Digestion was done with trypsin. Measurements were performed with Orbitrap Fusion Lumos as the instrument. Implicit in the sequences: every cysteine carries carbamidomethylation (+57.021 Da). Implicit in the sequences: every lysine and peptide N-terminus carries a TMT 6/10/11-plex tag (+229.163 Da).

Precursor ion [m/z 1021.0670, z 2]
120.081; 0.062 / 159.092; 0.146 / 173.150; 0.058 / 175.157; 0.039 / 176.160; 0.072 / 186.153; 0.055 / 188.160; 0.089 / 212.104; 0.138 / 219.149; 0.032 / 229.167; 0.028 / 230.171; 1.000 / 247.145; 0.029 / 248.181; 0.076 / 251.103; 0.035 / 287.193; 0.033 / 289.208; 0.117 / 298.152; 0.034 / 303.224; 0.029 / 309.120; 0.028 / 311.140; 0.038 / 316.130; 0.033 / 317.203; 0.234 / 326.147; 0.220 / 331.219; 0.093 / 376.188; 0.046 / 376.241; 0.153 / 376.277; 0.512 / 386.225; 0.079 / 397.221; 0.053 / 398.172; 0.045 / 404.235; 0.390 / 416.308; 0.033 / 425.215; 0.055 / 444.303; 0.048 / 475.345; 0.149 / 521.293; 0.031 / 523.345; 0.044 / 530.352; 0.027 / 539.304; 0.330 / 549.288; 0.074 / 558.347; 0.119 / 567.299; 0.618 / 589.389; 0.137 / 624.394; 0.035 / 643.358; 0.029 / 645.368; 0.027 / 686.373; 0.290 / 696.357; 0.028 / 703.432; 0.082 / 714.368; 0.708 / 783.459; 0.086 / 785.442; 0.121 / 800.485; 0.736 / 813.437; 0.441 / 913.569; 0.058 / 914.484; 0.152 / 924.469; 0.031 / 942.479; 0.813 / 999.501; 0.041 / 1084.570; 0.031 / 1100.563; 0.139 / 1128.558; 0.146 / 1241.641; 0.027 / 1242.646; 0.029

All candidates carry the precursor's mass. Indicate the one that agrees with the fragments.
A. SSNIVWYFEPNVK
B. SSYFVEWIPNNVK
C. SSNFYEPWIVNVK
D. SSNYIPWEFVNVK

SSYFVEWIPNNVK, choice B. A count of matched b and y ions gives 5 for A, 14 for B, 5 for C and 5 for D.

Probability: 0.99
Fragment annotation:
mz,ion
120.081,imm F
159.092,imm W
212.104,int(PN)
219.149,int(FV-28)
230.171,cleaved tag
247.145,int(FV)
251.103,int(SY)
289.208,a(1)
311.140,int(YF)
316.130,int(EW)
317.203,b(1)
326.147,int(PNN)
376.188,int(FVE)
376.241,a(2)
376.277,y(1)
386.225,b(2)-18
398.172,int(SYF)
404.235,b(2)
425.215,int(PNNV)
475.345,y(2)
539.304,a(3)
549.288,b(3)-18
567.299,b(3)
589.389,y(3)
686.373,a(4)
696.357,b(4)-18
703.432,y(4)
714.368,b(4)
783.459,y(5)-17
785.442,a(5)
800.485,y(5)
813.437,b(5)
913.569,y(6)
914.484,a(6)
924.469,b(6)-18
942.479,b(6)
1100.563,a(7)
1128.558,b(7)
1241.641,b(8)
1242.646,b(8) iso1